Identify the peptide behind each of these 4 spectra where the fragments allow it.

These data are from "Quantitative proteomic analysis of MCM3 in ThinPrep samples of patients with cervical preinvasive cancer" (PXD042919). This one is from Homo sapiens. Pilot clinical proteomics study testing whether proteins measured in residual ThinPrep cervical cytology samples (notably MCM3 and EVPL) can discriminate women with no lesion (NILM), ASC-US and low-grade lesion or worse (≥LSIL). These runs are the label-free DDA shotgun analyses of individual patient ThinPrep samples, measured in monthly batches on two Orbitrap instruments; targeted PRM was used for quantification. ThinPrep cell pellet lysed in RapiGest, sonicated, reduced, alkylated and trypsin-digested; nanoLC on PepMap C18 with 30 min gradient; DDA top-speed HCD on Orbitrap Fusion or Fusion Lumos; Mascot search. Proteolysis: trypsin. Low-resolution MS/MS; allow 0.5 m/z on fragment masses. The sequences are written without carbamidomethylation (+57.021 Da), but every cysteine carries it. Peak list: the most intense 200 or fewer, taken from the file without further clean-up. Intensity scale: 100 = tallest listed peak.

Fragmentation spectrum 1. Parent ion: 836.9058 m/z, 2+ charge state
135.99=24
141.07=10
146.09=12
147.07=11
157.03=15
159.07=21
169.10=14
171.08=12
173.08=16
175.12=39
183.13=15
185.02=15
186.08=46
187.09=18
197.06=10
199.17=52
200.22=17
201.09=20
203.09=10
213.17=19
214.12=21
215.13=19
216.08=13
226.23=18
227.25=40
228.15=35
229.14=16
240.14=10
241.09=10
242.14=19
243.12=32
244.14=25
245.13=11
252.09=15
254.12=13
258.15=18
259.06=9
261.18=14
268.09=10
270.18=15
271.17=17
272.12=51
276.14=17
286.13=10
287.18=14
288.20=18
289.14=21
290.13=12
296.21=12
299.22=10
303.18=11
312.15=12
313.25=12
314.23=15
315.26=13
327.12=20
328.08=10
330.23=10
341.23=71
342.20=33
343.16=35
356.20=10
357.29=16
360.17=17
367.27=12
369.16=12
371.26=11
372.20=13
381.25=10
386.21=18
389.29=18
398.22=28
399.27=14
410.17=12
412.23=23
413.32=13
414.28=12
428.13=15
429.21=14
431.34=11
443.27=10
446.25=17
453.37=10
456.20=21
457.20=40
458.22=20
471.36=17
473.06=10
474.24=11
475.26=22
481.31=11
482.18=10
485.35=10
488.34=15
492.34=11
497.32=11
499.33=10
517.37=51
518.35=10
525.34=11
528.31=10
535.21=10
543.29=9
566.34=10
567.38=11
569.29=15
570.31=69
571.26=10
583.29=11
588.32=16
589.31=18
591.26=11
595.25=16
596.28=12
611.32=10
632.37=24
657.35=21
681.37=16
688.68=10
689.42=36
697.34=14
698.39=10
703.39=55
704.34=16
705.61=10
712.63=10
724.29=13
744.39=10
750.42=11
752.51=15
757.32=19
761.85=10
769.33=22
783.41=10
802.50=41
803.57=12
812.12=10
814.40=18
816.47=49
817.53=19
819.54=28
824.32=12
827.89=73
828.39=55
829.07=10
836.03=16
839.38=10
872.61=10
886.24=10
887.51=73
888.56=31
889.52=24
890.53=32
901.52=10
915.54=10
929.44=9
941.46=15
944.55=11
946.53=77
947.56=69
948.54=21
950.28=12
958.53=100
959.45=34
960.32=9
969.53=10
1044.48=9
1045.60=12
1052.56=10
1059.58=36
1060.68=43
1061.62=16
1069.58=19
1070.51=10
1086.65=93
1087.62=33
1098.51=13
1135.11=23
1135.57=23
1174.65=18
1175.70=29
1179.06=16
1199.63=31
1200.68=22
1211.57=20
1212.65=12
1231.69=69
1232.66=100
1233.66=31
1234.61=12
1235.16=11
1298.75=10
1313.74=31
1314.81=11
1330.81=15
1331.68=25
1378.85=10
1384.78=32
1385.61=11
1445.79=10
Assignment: QCANLQAAIADAE(me)QR
Probability correct: 85%
Lower-ranked matches: none
Modifications: methylation on E13; Intensity explained: 30%; Backbone bonds with an ion: 12 of 14; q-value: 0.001; Order taken from the database: Q1-C2, A12-E13
Annotation:
m/z 175.12: y1
m/z 303.18: y2
m/z 517.37: y4
m/z 632.37: y5
m/z 703.39: y6
m/z 816.47: y7
m/z 887.51: y8
m/z 958.53: y9
m/z 1086.65: y10
m/z 1199.63: y11
m/z 1313.74: y12
m/z 1384.78: y13
m/z 289.14: b2
m/z 360.17: b3
m/z 474.24: b4
m/z 499.33: y4-H2O
m/z 271.17: b2-H2O
m/z 272.12: b2-NH3
m/z 343.16: b3-NH3
m/z 456.20: b4-H2O
m/z 457.20: b4-NH3
m/z 569.29: b5-H2O
m/z 570.31: b5-NH3
m/z 697.34: b6-H2O
m/z 769.33: b7-NH3
m/z 839.38: b8-H2O
m/z 261.18: a2
m/z 446.25: y3 or a4
m/z 827.89: p-H2O++
m/z 518.35: y4 iso1
m/z 571.26: b5-NH3 iso1
m/z 704.34: y6 iso1
m/z 817.53: y7 iso1
m/z 888.56: y8 iso1
m/z 959.45: y9 iso1
m/z 1087.62: y10 iso1
m/z 1200.68: y11 iso1
m/z 1314.81: y12 iso1
m/z 1385.61: y13 iso1

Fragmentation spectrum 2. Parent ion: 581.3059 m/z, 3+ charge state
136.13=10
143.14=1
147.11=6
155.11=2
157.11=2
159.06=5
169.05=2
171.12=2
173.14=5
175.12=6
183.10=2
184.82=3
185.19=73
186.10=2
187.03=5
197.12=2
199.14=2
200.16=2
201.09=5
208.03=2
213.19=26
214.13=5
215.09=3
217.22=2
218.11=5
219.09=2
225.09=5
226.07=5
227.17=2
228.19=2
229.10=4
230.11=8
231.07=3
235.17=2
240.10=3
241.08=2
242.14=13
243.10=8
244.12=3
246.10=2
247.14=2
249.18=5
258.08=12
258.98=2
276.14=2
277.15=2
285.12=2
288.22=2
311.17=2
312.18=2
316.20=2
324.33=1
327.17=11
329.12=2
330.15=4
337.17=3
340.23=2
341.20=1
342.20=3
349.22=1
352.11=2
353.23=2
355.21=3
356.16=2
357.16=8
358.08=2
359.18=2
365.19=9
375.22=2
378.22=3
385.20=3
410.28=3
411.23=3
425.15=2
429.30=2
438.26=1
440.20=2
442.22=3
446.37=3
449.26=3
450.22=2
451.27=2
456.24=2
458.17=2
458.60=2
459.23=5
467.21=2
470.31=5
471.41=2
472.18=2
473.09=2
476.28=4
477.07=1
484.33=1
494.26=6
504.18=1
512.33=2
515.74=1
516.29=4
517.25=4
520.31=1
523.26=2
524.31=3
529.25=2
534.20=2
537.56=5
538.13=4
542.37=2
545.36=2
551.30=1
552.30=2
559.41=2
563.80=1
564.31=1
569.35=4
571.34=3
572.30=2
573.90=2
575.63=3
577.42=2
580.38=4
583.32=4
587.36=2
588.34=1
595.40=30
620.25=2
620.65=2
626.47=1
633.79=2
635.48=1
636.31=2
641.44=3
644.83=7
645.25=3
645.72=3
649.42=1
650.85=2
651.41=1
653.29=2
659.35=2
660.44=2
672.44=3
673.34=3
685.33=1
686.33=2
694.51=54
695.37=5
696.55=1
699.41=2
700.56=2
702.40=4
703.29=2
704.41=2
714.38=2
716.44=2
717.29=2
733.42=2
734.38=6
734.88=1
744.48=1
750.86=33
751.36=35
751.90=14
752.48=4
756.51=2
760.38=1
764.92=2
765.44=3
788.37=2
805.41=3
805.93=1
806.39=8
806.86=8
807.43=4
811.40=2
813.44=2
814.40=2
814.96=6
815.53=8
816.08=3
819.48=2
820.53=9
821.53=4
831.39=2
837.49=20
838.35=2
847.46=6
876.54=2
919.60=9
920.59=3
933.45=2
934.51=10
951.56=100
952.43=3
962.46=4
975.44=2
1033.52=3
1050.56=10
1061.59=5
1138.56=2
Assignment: IQLVEEELDRAQE(me)R
Probability correct: 70%
Lower-ranked matches: IQLVEEE(me)LDRAQER [5%]
The fragments leave the site open.
Annotation for the first candidate:
m/z 175.12: y1
m/z 446.37: y3
m/z 517.25: y4
m/z 788.37: y6
m/z 694.51: y11++
m/z 751.36: y12++
m/z 242.14: b2
m/z 355.21: b3
m/z 583.32: b5
m/z 327.17: a3
m/z 806.39: y13-NH3++ or y13-H2O++

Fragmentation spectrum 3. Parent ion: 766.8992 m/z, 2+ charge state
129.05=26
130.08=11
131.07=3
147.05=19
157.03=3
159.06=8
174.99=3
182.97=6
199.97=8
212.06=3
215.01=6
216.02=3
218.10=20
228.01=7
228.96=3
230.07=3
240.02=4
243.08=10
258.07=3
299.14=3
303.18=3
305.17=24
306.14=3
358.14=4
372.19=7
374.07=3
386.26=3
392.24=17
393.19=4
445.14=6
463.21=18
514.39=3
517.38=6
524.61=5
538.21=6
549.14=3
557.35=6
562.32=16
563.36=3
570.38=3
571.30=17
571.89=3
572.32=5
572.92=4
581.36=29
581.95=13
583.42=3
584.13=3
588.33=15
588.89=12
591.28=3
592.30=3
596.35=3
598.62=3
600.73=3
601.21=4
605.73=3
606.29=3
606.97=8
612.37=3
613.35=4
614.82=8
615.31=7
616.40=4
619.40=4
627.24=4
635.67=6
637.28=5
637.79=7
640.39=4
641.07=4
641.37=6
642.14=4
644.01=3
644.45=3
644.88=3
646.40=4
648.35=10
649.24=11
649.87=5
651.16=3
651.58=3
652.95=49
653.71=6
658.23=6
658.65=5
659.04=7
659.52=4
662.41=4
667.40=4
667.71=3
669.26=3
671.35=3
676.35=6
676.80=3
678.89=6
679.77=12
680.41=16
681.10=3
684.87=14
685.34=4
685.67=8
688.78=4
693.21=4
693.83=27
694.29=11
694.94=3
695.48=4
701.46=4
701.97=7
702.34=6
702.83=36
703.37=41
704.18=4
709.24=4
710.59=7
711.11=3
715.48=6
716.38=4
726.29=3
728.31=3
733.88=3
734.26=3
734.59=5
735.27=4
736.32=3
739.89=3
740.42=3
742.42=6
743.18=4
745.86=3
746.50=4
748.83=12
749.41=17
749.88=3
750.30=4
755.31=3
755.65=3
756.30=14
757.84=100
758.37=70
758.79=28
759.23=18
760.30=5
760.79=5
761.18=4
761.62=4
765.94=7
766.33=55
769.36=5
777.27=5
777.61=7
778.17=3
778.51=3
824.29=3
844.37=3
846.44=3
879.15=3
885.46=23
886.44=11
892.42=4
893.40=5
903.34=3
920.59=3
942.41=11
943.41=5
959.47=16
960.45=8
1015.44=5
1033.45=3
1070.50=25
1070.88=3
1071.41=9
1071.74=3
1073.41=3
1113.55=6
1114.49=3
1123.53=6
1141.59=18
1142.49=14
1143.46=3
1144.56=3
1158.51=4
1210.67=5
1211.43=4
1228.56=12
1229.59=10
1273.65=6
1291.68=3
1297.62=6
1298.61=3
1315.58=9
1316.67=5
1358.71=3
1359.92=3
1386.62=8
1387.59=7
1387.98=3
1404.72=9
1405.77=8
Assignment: none found

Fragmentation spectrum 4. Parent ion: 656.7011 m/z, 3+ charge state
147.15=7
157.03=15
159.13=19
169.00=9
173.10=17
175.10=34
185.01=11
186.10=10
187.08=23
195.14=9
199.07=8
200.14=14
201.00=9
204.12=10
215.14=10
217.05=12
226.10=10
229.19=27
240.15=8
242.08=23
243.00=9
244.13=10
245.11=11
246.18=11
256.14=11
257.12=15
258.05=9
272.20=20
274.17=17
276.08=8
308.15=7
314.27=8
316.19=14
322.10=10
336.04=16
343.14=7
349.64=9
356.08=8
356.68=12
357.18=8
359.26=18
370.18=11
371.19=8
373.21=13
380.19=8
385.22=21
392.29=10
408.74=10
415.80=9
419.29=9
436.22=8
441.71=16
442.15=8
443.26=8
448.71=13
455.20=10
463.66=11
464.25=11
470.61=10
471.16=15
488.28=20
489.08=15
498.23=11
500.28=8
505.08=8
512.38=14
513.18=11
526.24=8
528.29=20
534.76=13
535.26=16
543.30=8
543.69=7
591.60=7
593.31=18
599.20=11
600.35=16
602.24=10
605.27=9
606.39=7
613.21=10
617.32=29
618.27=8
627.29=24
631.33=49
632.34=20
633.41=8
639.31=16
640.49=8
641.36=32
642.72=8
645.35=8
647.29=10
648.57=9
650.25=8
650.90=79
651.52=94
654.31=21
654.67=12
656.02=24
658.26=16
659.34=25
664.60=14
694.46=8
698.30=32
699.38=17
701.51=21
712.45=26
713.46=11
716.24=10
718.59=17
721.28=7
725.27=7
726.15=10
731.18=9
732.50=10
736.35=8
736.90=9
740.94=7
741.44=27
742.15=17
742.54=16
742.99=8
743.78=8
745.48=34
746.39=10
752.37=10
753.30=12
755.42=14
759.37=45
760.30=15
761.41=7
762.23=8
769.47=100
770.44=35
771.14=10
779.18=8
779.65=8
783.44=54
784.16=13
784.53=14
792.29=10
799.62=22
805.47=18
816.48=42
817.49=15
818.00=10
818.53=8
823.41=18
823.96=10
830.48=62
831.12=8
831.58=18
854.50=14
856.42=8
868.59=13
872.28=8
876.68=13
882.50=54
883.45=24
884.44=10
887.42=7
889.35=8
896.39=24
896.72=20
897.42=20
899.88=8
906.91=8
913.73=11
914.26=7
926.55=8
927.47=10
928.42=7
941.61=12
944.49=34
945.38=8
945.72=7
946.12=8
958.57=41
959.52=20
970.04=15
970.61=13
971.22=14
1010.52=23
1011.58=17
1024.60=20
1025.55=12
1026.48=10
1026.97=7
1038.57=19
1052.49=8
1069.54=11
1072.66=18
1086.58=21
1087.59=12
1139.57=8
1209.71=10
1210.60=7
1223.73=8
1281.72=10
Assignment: RVELE(me)AALQQAKEELAR
Probability correct: 60%
Lower-ranked matches: RVE(me)LEAALQQAKEELAR [20%]
The fragments leave the site open.
Annotation for the first candidate:
m/z 175.10: y1
m/z 246.18: y2
m/z 359.26: y3
m/z 488.28: y4
m/z 617.32: y5
m/z 745.48: y6
m/z 816.48: y7
m/z 944.49: y8
m/z 1072.66: y9
m/z 593.31: y10++
m/z 664.60: y12++
m/z 256.14: b2
m/z 385.22: b3
m/z 498.23: b4
m/z 641.36: b5
m/z 712.45: b6
m/z 783.44: b7
m/z 1024.60: b9
m/z 1223.73: b11
m/z 740.94: b13++
m/z 805.47: b14++
m/z 650.90: p-H2O+++
m/z 618.27: y5 iso1
m/z 713.46: b6 iso1
m/z 746.39: y6 iso1
m/z 817.49: y7 iso1
m/z 945.38: y8 iso1
m/z 1025.55: b9 iso1